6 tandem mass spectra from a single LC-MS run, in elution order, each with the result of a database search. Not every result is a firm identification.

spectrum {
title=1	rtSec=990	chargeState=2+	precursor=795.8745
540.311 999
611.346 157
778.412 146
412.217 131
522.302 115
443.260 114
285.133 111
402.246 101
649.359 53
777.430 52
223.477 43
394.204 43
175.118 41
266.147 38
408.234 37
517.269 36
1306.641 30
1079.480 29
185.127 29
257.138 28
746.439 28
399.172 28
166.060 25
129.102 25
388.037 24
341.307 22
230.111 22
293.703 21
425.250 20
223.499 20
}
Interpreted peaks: 175.118 is y1, 257.138 is a2, 285.133 is b2, 399.172 is b3, 402.246 is y3, 517.269 is y4, 1079.480 is y9, 1306.641 is y11
Match: FHNLNSHSHN[+0.9840]NLR, 95%
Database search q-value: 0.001 | Measured neutral mass: 1589.734 Da | Order taken from the database: F1-H2, N5-H9, N11-L12

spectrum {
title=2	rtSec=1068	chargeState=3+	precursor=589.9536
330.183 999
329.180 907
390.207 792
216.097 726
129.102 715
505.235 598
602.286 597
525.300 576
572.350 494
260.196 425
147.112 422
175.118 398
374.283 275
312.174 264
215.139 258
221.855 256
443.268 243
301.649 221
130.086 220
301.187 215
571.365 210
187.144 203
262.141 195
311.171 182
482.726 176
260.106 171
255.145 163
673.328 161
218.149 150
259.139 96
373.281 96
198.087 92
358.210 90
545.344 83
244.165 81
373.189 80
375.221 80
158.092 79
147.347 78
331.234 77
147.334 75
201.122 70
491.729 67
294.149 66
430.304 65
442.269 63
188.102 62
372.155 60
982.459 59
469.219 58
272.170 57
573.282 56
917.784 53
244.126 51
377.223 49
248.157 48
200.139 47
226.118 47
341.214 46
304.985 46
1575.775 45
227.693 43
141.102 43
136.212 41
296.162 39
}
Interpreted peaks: 158.092 is y1-NH3, 175.118 is y1, 198.087 is int AGS-H2O, 216.097 is int AGS, 226.118 is b2-NH3, 301.649 is y6^2+, 311.171 is int NTI-H2O, 329.180 is int NTI, 373.189 is y4-NH3, 390.207 is y4, 482.726 is b8-H2O^2+, 491.729 is b8^2+, 505.235 is y5, 602.286 is y6, 673.328 is y7, 982.459 is b8
Match: KNNIHC[+57.0215]NTIAPN[+0.9840]AGSR, 90%
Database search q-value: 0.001 | Measured neutral mass: 1766.839 Da | Order taken from the database: K1-T8, A13-S15

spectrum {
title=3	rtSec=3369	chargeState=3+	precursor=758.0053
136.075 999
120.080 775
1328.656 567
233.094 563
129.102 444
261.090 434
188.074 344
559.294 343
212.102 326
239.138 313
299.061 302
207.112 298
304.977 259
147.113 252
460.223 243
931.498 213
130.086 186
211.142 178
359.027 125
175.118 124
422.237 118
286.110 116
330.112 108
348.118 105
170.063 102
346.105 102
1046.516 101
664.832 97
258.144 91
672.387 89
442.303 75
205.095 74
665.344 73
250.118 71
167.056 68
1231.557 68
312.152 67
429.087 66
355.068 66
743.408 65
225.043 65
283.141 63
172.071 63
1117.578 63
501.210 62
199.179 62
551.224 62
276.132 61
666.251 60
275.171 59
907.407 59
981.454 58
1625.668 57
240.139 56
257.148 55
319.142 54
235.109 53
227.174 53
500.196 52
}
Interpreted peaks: 120.080 is imm(F), 129.102 is y1-H2O, 130.086 is y1-NH3, 136.075 is imm(Y), 147.113 is y1, 172.071 is int GN, 205.095 is int FG, 207.112 is int SF-CO, 212.102 is int PN, 233.094 is a2, 235.109 is int SF, 258.144 is y2-NH3, 261.090 is b2, 275.171 is y2, 276.132 is int FQ, 283.141 is int PNA, 330.112 is b3-H2O, 348.118 is b3, 422.237 is y3, 559.294 is y4, 664.832 is y12^2+, 666.251 is b6, 672.387 is y5, 743.408 is y6, 931.498 is y8, 1046.516 is y9, 1117.578 is y10, 1328.656 is y12
Match: MESFGNNYPNADTSAIHFQK picked at isotope +1, 98%
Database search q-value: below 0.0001 | Measured neutral mass: 2270.994 Da (M+1 peak) | Order taken from the database: M1-E2, F4-N6, N7-Y8, P9-N10, T13-S14

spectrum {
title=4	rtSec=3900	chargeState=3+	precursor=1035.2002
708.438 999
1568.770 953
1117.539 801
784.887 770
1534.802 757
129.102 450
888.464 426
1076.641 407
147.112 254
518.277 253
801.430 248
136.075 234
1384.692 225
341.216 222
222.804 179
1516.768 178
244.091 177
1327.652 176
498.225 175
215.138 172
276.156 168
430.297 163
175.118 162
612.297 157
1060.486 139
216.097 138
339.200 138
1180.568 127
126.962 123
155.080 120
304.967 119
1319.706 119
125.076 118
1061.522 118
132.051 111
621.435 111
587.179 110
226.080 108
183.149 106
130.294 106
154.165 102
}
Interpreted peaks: 129.102 is y1-H2O, 147.112 is y1, 155.080 is int GP, 216.097 is int SQ, 226.080 is int NE-H2O, 244.091 is int NE, 276.156 is y2, 339.200 is int PLQ, 518.277 is y4, 612.297 is int PTGLNE, 708.438 is b7, 784.887 is y16^2+, 801.430 is y7, 888.464 is y8, 1061.522 is y21-H2O^2+, 1076.641 is b11, 1117.539 is y11, 1319.706 is b13, 1327.652 is y13, 1384.692 is y14, 1534.802 is b15, 1568.770 is y16
Match: KPLQAGLPTGLNESQPSGPLGGDSPSVELEK picked at isotope +1, 90%
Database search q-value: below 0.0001 | Measured neutral mass: 3102.579 Da (M+1 peak) | Order taken from the database: K1-L7, P8-L11, N12-E13, S14-Q15, P16-S17, P19-L20, G21-D23, P25-V27, E28-L29

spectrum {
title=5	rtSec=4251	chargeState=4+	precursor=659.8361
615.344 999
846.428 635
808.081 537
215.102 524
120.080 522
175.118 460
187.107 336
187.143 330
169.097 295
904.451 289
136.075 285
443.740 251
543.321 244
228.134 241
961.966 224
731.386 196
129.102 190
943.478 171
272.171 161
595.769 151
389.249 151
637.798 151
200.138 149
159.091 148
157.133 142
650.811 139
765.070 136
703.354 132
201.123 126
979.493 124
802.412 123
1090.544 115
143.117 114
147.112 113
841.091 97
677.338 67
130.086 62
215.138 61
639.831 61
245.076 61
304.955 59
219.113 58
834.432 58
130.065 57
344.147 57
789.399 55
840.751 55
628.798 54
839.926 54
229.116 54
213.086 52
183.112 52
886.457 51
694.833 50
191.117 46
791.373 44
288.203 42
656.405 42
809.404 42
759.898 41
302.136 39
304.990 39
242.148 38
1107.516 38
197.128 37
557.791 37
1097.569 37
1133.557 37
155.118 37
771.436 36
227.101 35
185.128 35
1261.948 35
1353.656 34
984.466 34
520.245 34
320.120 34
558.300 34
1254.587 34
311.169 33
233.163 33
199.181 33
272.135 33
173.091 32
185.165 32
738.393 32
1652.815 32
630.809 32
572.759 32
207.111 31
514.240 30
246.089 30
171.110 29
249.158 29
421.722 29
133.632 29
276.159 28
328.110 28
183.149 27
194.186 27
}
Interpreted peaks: 136.075 is imm(Y), 159.091 is imm(W), 175.118 is y1, 187.107 is a2, 187.143 is int TI-CO, 197.128 is int TI-H2O, 201.123 is int ID-CO, 213.086 is int DP, 215.102 is b2, 215.138 is int TI, 227.101 is int PE, 229.116 is int ID, 242.148 is int IQ, 245.076 is int DE, 272.135 is int DR, 288.203 is y2, 344.147 is b3, 389.249 is y3, 443.740 is y7^2+, 557.791 is y9^2+, 615.344 is y5, 630.809 is y10-NH3^2+, 694.833 is y11-NH3^2+, 703.354 is y11^2+, 731.386 is y17^3+, 759.898 is y12^2+, 765.070 is y18^3+, 808.081 is y19^3+, 846.428 is y20^3+, 984.466 is y8-NH3
Match: VDETPK[+42.0470]GWYIQYIDRDPETIR, 80%
Measured neutral mass: 2635.315 Da

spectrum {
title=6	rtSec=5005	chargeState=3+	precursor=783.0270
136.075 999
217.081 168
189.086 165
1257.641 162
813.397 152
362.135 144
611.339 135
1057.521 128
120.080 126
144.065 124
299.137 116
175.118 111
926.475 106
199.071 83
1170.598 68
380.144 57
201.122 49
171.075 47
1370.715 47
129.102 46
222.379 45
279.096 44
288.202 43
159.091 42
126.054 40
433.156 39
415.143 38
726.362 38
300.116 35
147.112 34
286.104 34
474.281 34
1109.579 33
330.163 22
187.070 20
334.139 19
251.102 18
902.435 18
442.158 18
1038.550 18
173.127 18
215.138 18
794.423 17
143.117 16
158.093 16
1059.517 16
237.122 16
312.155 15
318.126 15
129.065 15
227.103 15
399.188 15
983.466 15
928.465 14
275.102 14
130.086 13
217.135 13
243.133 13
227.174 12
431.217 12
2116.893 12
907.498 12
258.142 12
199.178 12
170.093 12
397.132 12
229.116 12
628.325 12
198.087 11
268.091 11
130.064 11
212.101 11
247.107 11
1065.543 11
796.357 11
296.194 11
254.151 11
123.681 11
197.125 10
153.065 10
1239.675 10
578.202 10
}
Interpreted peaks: 136.075 is imm(Y), 158.093 is y1-NH3, 159.091 is imm(W), 173.127 is int LS-CO, 175.118 is y1, 189.086 is a2, 199.071 is b2-H2O, 201.122 is int LS, 215.138 is int EL-CO, 217.081 is b2, 243.133 is int EL, 251.102 is int YD-CO, 279.096 is int YD, 288.202 is y2, 300.116 is int TSE-H2O, 312.155 is int SEL-H2O, 318.126 is int TSE, 330.163 is int SEL, 362.135 is b3-H2O, 380.144 is b3, 433.156 is int DTSE, 442.158 is int YYD, 474.281 is y3, 611.339 is y4, 726.362 is y5, 813.397 is y6, 926.475 is y7, 983.466 is y16^2+, 1057.521 is y8, 1170.598 is y9, 1257.641 is y10, 1370.715 is y11
Match: DTYYDTSELSLMLSDHWLR picked at isotope +2, 99%
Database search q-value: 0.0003 | Measured neutral mass: 2346.059 Da (M+2 peak) | Order taken from the database: D1-T2, Y4-E8

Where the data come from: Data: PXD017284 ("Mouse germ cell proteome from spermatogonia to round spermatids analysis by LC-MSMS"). Sampled organism(s): Mus musculus. The sample: material: male germ cells; fraction: fraction 2. The digesting enzyme was trypsin. Note that the data were acquired on Q Exactive HF with HCD fragmentation.